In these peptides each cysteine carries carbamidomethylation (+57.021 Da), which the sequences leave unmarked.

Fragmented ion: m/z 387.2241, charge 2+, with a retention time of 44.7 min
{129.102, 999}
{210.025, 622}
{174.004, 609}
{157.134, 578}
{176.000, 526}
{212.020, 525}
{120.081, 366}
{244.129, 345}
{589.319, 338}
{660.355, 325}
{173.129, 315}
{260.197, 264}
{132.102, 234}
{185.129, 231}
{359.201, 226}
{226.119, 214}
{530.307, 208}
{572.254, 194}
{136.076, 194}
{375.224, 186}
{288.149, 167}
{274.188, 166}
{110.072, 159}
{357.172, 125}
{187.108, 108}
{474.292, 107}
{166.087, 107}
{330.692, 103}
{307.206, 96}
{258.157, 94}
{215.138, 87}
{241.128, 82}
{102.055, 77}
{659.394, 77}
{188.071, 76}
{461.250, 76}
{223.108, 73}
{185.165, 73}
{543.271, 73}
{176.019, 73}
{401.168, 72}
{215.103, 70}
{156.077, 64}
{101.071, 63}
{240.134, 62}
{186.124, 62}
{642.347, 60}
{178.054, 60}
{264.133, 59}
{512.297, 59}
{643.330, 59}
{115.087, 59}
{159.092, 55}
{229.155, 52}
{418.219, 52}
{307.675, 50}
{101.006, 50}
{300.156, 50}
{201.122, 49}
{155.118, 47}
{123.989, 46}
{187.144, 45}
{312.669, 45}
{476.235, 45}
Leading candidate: LADVDKL
Certainty: 99%
Modifications: none | Calculated monoisotopic mass: 772.4331 Da | Precursor mass error: +0.7 ppm | Explained intensity: 24% | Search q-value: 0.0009 | Organism: Homo sapiens | Observed mass: 772.434 Da | Order not shown by the fragments: none
Peak annotations: 132.102 y1 | 157.134 a2 | 185.129 b2 | 260.197 y2 | 300.156 b3 | 312.669 b6-H2O^2+ | 375.224 y3 | 401.168 int ADVD | 474.292 y4 | 589.319 y5 | 642.347 b6 | 643.330 y6-NH3 | 660.355 y6

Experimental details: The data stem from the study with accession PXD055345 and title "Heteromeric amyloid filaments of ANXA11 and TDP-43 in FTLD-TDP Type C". The sample comes from Homo sapiens. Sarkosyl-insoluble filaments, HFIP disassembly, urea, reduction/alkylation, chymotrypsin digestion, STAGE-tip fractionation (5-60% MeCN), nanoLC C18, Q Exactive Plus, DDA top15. Recorded for this sample: material: prefrontal cortex, sarkosyl-insoluble filament extract; clinical group: FTLD-TDP type C; extract: sarkosyl-insoluble, chymotrypsin digest; fraction: 2. The digesting enzyme was chymotrypsin. The instrument was Q Exactive Plus, and the fragmentation method was HCD.